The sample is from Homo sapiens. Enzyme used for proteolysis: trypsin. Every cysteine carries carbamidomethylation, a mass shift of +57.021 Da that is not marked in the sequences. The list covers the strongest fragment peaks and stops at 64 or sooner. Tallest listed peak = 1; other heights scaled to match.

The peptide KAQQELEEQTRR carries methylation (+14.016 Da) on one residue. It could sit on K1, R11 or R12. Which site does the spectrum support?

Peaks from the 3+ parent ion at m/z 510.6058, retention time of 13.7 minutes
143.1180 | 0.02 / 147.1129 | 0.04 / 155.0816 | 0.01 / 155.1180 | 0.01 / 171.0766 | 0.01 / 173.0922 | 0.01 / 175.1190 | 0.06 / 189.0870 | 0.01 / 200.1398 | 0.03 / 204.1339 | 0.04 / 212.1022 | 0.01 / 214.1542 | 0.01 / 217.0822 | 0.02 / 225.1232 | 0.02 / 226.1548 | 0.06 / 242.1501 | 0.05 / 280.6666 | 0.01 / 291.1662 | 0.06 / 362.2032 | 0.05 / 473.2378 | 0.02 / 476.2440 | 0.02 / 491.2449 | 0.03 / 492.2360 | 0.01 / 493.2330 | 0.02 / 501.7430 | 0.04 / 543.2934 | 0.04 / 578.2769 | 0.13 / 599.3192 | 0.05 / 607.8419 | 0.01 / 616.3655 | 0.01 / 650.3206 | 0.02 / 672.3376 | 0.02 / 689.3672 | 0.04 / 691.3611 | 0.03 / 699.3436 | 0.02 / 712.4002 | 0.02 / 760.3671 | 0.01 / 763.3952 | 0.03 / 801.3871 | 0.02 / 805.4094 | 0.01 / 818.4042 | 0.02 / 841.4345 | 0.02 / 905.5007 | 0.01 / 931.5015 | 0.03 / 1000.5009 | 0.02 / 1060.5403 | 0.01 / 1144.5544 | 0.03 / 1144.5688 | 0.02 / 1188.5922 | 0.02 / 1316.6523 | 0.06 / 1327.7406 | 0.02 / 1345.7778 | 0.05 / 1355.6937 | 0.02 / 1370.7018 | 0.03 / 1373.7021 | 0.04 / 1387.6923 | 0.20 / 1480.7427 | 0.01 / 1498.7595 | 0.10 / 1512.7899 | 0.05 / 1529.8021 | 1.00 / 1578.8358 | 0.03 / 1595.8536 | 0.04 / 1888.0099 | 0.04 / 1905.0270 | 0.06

Modification site K1, peptide K[+14.0157]AQQELEEQTRR. Supporting ion data: b5 at 599.3192, y10 at 1316.6523 and y11 at 1387.6923. Fit: K1, not R11. With the modification on K1 there is a fit to y1 at 175.1190, y10 at 1316.6523 and y11 at 1387.6923; with it on R12 there is not.

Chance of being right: 90%
Interpreted peaks:
mz,ion
175.1190,y1
280.6666,y4^2+
689.3672,y5
818.4042,y6
931.5015,y7
1060.5403,y8
1188.5922,y9
1316.6523,y10
1387.6923,y11
214.1542,b2
599.3192,b5
712.4002,b6
841.4345,b7
1355.6937,b11
543.2934,y4-NH3
672.3376,y5-NH3
801.3871,y6-NH3
650.3206,y10-NH3^2+
1529.8021,precursor